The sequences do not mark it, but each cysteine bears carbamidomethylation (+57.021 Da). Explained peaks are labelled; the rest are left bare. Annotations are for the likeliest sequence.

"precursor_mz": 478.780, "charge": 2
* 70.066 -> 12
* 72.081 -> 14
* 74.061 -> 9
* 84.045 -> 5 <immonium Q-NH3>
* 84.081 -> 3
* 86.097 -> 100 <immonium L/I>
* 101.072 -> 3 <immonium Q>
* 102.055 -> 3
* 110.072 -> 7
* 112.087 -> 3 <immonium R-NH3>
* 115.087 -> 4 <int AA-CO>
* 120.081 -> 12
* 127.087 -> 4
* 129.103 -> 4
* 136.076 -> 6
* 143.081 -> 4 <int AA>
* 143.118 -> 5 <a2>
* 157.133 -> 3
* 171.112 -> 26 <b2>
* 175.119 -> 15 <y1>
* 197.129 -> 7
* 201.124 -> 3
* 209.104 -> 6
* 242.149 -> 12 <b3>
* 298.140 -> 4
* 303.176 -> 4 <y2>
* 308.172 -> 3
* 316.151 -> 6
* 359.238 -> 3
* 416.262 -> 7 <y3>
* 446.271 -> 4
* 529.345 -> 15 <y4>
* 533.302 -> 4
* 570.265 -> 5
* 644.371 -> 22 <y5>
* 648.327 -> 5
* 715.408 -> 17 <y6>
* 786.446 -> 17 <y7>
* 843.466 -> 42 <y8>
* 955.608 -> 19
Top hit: LGAADLLQR - 0.99
Modifications: none
Intensity explained: 67%
Backbone bonds with an ion: 8 of 8
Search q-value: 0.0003
Observed mass: 955.545 Da
Stretches of unproven order: none

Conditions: Taxonomy: Pseudomonas aeruginosa BWHPSA046. Sample conditions: strain: PAO1; material: total cell lysate; extract: streptavidin enrichment of desthiobiotin-clicked proteins. The digestion used trypsin. Note that the instrument was Q Exactive Plus. Fragments with a clear isotope pattern were recalculated as singly charged ions.